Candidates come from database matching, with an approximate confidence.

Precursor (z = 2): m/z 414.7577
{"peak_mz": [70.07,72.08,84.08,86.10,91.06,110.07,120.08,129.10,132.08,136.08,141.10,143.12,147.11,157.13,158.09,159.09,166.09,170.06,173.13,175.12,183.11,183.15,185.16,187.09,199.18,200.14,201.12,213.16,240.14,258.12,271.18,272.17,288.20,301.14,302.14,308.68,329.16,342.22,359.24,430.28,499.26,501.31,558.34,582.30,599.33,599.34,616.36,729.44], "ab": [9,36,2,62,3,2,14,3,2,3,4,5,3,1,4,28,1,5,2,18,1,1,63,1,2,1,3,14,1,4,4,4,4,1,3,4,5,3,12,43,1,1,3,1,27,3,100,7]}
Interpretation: VLWAAIR, probability 99%
Mods: none
Calculated mass: 827.5018 Da
Precursor mass error: -1.1 ppm
Bonds covered: 6 of 6
Protein match: GDP-Man:Man(3)GlcNAc(2)-PP-Dol alpha-1,2-mannosyltransferase (SMACR_06770, A0A8S8ZJU6)
Organism: Sordaria macrospora
Neutral mass: 827.501 Da
Residues the ladder does not order: none
Interpreted peaks:
imm(V)	72.08
imm(L/I)	86.10
y1-NH3	158.09
imm(W)	159.09
y1	175.12
a2	185.16
b2	213.16
WA internal	258.12
y2-NH3	271.18
y2	288.20
y5^2	308.68
WAA internal	329.16
y3-NH3	342.22
y3	359.24
y4	430.28
y5-NH3	599.33
y5	616.36
y6	729.44

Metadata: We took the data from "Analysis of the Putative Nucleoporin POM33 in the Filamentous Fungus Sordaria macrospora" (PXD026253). The analysed material came from Sordaria macrospora. Conditions of this sample: material: mycelium; medium: biomalt maize medium (BMM), liquid; time: 3 days growth; extract: anti-TagRFP-T pulldown, in-gel tryptic digest. The digesting enzyme was trypsin. Measured on Q Exactive HF. The peak lists were processed by MaxQuant, which moves fragments of known charge to their 1+ m/z.